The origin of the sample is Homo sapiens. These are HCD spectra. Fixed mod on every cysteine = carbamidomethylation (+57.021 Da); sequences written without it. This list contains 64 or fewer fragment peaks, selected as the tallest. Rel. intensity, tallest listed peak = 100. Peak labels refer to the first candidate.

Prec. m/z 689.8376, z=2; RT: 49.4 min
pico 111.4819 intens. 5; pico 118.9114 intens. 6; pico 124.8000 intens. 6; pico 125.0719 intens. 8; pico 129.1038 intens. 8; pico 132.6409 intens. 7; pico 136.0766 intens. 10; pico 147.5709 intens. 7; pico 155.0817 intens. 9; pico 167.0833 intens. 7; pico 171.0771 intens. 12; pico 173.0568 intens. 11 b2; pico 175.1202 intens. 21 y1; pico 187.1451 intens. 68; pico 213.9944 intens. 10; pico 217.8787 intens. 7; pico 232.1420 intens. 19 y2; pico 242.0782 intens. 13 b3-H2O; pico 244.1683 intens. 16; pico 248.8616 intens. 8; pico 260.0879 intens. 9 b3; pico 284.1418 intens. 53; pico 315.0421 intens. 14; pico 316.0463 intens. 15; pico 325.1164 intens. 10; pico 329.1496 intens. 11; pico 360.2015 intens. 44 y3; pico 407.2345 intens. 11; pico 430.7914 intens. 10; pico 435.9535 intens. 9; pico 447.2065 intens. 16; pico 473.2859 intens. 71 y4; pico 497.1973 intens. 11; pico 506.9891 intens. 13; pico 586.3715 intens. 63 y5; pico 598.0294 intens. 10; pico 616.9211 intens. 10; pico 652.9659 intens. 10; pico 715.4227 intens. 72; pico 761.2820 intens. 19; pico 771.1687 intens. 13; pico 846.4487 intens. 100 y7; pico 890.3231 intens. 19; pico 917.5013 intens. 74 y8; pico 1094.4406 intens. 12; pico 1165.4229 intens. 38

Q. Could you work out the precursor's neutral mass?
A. First m/z − 1.00728, then × 2: 1377.661 Da.

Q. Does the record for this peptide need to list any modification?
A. No, none to report.

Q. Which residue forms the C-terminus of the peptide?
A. It is arginine (R).

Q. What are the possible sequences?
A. DGSTTAMEILQGR (99%)

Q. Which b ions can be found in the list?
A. b2 and b3.

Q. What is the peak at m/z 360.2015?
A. The signal at m/z 360.2015 is annotated y3: the last 3 residues (QGR), charge 1+.

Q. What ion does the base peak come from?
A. The peak at m/z 846.4487 comes from y7, that is, the last 7 residues (MEILQGR), charge 1+.